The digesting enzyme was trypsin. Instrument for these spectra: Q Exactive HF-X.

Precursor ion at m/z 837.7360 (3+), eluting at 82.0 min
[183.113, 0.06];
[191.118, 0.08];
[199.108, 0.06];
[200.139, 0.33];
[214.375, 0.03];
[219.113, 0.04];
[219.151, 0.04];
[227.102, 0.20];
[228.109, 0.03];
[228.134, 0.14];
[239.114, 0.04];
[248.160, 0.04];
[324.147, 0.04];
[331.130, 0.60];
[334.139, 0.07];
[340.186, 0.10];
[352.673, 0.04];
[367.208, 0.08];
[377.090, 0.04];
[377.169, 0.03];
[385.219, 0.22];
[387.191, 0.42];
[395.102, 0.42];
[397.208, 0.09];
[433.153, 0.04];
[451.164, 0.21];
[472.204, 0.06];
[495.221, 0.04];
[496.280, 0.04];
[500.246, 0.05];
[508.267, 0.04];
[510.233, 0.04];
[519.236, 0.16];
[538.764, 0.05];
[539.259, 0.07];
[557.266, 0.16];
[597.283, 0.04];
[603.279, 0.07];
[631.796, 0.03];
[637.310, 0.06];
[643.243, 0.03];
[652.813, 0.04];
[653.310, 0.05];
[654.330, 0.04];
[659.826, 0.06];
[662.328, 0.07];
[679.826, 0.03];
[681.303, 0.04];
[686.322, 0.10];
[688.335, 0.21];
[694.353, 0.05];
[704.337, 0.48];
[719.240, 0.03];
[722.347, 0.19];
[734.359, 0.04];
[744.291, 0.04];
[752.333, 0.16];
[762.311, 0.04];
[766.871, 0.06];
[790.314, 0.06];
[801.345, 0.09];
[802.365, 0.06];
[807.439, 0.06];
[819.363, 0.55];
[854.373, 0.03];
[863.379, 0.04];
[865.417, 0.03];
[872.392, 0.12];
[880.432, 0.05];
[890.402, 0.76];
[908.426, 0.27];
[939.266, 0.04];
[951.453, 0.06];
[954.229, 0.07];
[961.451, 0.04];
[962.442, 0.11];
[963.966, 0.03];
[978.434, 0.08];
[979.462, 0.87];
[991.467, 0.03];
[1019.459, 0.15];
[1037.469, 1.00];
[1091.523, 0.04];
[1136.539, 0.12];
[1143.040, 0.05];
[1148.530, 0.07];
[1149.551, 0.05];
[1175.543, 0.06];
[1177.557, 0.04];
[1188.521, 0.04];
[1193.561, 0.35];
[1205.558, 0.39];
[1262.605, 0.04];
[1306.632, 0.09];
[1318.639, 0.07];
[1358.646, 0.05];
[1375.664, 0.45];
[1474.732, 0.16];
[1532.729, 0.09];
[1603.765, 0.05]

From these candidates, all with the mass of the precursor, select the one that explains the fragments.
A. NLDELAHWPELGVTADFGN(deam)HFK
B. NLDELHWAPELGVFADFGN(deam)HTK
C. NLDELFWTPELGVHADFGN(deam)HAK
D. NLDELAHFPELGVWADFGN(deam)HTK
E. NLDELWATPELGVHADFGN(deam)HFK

Answer: B
Matched fragment ions of the b and y series: 20 for A, 31 for B, 4 for C, 12 for D and 4 for E.

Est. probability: 99%
Labelled peaks: 191.118 [int(FA-CO)] | 199.108 [int(PE-CO)] | 200.139 [a2] | 219.113 [int(FA)] | 227.102 [int(PE)] | 228.134 [b2] | 239.114 [int(HT)] | 248.160 [y2] | 324.147 [int(HW)] | 334.139 [int(FAD)] | 340.186 [int(PEL)] | 352.673 [y6++] | 367.208 [y3-H2O] | 385.219 [y3] | 397.208 [int(PELG)] | 472.204 [b4] | 495.221 [int(DELH)] | 496.280 [int(PELGV)] | 500.246 [y4] | 508.267 [int(LHWA)] | 510.233 [y9-H2O++] | 519.236 [y9++] | 538.764 [b9++] | 539.259 [y5-H2O] | 557.266 [y5] | 597.283 [y11++] | 603.279 [b10++] | 659.826 [b11++] | 679.826 [b12-NH3++] | 686.322 [y6-H2O] | 688.335 [b12++] | 694.353 [a6] | 704.337 [y6] | 722.347 [b6] | 766.871 [y14++] | 801.345 [y7-H2O] | 819.363 [y7] | 872.392 [y8-H2O] | 880.432 [a7] | 890.402 [y8] | 908.426 [b7] | 961.451 [b8-H2O] | 962.442 [b8-NH3] | 963.966 [y17++] | 979.462 [b8] | 1019.459 [y9-H2O] | 1037.469 [y9] | 1136.539 [y10] | 1175.543 [y11-H2O] | 1177.557 [a10] | 1188.521 [b10-NH3] | 1193.561 [y11] | 1205.558 [b10] | 1306.632 [y12] | 1318.639 [b11] | 1358.646 [b12-NH3] | 1375.664 [b12] | 1474.732 [b13] | 1532.729 [y14] | 1603.765 [y15]